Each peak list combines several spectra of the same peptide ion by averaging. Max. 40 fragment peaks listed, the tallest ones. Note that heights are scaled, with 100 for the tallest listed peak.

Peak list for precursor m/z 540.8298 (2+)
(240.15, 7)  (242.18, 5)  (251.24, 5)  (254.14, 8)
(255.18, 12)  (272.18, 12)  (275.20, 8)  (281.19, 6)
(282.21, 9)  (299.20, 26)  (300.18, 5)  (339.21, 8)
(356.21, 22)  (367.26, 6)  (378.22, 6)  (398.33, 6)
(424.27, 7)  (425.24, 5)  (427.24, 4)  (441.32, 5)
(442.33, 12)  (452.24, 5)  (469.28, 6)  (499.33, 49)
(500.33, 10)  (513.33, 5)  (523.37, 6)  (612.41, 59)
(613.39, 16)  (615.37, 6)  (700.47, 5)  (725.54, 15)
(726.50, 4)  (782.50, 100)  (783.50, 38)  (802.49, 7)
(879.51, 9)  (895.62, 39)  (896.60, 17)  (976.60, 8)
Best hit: NALGILGGIPR
Assignment confidence: 0.99
Next best: none close
Chemical formula: C48H85N15O13
Calculated monoisotopic mass: 1079.6451 Da
Explained intensity: 84%
Bonds covered: 7 of 10
Protein: Constitutive lysine decarboxylase (ldcC, P52095)
Species: Escherichia coli
Order not shown by the fragments: N1-A2, G8-I9, P10-R11
Ion assignments: y8 at 782.50, y6 at 612.41, y5 at 499.33, y9 at 895.62, y8 isotope at 783.50, b3 at 299.20, b4 at 356.21, y9 isotope at 896.60, y6 isotope at 613.39, y7 at 725.54, y4 at 442.33, y2 at 272.18, y2-NH3 at 255.18, y5 isotope at 500.33, b3-NH3 at 282.21, y2-H2O at 254.14, b4-NH3 at 339.21, y4-H2O at 424.27, y3-H2O at 367.26, b5 at 469.28, b3-H2O at 281.19, b5-NH3 at 452.24, a5 at 441.32, y7 isotope at 726.50

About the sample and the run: The sample is from Escherichia coli. Fragmentation type: HCD. Fragment tolerance: 0.5 m/z.